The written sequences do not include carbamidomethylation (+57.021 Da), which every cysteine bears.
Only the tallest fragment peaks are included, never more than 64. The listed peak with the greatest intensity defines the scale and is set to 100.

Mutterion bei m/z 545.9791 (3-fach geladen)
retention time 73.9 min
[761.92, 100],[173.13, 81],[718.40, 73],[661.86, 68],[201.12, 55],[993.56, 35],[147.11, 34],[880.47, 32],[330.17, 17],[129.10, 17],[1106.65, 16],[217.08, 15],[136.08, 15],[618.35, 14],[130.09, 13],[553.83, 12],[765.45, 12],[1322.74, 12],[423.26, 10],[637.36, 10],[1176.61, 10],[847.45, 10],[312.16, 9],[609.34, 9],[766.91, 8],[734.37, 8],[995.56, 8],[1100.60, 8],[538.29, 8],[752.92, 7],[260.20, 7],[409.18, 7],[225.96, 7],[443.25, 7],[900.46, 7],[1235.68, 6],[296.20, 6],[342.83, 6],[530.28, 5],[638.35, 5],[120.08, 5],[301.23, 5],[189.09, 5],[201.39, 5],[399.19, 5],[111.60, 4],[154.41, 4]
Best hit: LSLSELLDKVDYIK (confidence 0.99)
Modifications: none; Monoisotopic mass: 1634.9131 Da; Mass error: +1.5 ppm; Cleavages seen: 13 of 13
Labelled peaks: y(1)-H2O at 129.10, y(1)-NH3 at 130.09, immonium Y at 136.08, y(1) at 147.11, a(2) at 173.13, internal SE-CO at 189.09, b(2) at 201.12, internal SE at 217.08, y(2) at 260.20, b(3)-H2O at 296.20, internal LSE-H2O at 312.16, internal LSE at 330.17, y(3) at 423.26, internal LSEL at 443.25, b(5) at 530.28, y(4) at 538.29, y(9)(2+) at 553.83, y(10)-H2O(2+) at 609.34, y(10)(2+) at 618.35, y(5) at 637.36, y(11)(2+) at 661.86, y(12)(2+) at 718.40, y(13)-H2O(2+) at 752.92, y(13)(2+) at 761.92, y(6) at 765.45, y(7) at 880.47, y(8) at 993.56, y(9) at 1106.65, y(10) at 1235.68, y(11) at 1322.74

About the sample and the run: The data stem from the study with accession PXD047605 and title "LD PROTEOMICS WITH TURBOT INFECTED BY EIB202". The sample comes from Scophthalmus maximus. Experimental condition: material: liver lipid droplets; time: 48 hours post-injection; treatment: PBS injection (control). The sample was digested using trypsin. The instrument in this experiment was Q Exactive HF; ions were fragmented by HCD.